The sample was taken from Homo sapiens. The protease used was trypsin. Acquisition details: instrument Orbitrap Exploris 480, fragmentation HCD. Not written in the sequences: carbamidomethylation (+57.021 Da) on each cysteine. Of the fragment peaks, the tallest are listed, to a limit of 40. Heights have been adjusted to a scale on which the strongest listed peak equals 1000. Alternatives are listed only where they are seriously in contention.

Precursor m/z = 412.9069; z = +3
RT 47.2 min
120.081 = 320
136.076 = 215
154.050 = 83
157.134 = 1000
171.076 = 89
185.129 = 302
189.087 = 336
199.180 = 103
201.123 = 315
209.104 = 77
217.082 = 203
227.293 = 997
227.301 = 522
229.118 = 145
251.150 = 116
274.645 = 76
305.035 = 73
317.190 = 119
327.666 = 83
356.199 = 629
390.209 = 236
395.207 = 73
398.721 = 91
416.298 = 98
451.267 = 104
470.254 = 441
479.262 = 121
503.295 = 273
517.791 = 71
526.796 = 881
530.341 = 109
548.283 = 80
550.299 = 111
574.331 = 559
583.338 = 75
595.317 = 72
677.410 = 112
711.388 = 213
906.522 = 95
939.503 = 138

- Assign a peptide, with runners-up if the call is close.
  * ALLDLHALGSAR, secure, 99%

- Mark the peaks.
  157.134 -> a2, 185.129 -> b2, 201.123 -> int(LD-CO), 209.104 -> int(HA), 229.118 -> int(LD), 251.150 -> int(LH), 356.199 -> y7 2+, 390.209 -> y4, 470.254 -> y9 2+, 479.262 -> int(LDLH), 503.295 -> y5, 517.791 -> y10-H2O 2+, 526.796 -> y10 2+, 574.331 -> y6, 583.338 -> y11 2+, 711.388 -> y7, 939.503 -> y9

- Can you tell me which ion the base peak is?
  m/z 157.134 is identified as a2, representing the first 2 residues (AL), charge 1+, minus CO.

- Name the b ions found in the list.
  b2.

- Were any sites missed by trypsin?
  Zero.

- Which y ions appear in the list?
  y4, y5, y6, y7, y9, y10 and y11.